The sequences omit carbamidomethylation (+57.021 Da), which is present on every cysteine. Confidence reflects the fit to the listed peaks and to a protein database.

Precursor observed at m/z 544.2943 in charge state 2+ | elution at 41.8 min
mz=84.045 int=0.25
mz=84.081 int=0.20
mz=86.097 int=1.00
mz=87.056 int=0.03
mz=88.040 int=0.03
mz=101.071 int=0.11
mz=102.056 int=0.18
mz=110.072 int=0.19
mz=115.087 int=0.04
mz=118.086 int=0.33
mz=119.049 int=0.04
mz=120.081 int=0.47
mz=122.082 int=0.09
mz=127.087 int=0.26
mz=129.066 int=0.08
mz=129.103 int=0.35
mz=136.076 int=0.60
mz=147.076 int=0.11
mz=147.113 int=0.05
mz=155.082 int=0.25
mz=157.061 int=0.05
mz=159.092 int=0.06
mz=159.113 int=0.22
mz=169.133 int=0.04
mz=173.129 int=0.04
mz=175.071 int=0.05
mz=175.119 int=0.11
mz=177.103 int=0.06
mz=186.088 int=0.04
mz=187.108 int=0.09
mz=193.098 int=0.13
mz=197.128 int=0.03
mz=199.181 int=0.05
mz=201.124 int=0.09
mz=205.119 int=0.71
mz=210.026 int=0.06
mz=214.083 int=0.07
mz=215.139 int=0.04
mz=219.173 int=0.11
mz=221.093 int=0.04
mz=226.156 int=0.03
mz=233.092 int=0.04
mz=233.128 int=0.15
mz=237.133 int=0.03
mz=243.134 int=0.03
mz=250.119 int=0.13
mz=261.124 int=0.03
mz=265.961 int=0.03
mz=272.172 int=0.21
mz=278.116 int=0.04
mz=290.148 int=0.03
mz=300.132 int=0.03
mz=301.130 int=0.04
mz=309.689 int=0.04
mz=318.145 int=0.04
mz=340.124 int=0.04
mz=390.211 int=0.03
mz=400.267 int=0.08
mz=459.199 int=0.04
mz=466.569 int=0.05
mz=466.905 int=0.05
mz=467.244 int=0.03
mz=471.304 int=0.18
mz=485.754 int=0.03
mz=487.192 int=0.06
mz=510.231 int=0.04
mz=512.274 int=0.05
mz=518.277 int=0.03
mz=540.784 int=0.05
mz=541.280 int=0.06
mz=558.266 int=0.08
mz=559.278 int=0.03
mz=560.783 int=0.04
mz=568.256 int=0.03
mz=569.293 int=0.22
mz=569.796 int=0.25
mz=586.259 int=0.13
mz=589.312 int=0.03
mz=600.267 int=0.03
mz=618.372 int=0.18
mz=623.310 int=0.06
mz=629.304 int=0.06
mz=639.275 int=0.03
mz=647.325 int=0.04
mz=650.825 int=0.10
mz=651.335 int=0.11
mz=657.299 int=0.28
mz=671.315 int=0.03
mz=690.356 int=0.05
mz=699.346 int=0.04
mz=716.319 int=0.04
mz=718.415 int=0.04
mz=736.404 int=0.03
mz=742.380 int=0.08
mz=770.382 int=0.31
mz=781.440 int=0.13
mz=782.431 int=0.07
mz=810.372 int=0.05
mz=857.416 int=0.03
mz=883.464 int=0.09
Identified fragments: 118.086 = y1 +V, 205.119 = y2 +S, 487.192 = b4, 586.259 = b5 +V, 657.299 = b6 +A, 770.382 = b7 +L, 883.464 = b8 +L, 485.754 = b9++ +S, 187.108 = y2-H2O, 568.256 = b5-H2O, 459.199 = a4, 558.266 = a5, 629.304 = a6, 340.124 = SDH internal, 86.097 = immonium L/I, 88.040 = immonium D, 110.072 = immonium H, 120.081 = immonium F
Possible identities:
1. FSDHVALLSV (99%)
Modifications: none | Mass error: +2.8 ppm | Matched intensity: 36% | Bonds covered: 6 of 9 | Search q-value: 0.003 | Observed mass: 1086.574 Da

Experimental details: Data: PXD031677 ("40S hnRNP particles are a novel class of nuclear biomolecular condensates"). The sample was sourced from Homo sapiens. The peptides result from digestion with trypsin.